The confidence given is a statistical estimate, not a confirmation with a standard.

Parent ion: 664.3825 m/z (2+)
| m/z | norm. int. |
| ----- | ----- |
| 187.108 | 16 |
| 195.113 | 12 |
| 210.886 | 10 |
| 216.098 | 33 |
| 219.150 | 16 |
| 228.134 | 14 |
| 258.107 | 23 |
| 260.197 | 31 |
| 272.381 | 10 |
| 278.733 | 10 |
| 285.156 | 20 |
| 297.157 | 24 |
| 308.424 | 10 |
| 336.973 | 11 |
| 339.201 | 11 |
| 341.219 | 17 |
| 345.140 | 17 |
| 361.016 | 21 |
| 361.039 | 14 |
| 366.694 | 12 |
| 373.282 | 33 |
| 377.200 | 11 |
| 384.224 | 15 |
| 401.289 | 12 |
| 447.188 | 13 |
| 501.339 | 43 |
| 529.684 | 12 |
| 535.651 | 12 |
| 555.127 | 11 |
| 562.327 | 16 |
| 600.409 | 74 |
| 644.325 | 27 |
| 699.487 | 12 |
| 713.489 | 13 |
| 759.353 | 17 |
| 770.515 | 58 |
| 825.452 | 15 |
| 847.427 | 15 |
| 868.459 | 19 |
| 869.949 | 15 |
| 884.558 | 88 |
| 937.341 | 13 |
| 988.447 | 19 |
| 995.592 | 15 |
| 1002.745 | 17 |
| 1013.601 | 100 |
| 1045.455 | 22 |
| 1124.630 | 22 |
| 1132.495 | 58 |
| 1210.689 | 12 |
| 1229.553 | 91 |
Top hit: VSQENGIVQLLK - 0.99
PTMs: none
Error: -0.2 ppm
Intensity explained: 56%
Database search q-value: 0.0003
Species: Saccharomyces cerevisiae
Observed mass: 1326.750 Da
Termini: one end was not made by the enzyme
Stretches of unproven order: V1-S2, L11-K12
Fragment assignments: y2+ = 260.197 | y3+ = 373.282 | y4+ = 501.339 | y5+ = 600.409 | y6+ = 713.489 | y7+ = 770.515 | y8+ = 884.558 | y9+ = 1013.601 | b2+ = 187.108 | y9-H2O+ = 995.592 | y10-NH3+ = 1124.630 | y10-H2O++ = 562.327 | y11-H2O+ = 1210.689 | b3-H2O+ = 297.157 | internal-SQ = 216.098 | internal-VQ = 228.134 | internal-QE = 258.107 | internal-NGI = 285.156 | internal-IVQ = 341.219 | internal-SQE = 345.140 | internal-NGIV = 384.224

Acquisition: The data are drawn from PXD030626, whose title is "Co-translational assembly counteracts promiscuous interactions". The sample analysed here came from Saccharomyces cerevisiae. Experimental condition: material: affinity pull-down eluate. The protease used was trypsin. Acquisition was done on Orbitrap Fusion Lumos. Peaks come from MaxQuant's processed lists, in which most multiply charged fragments are given as 1+.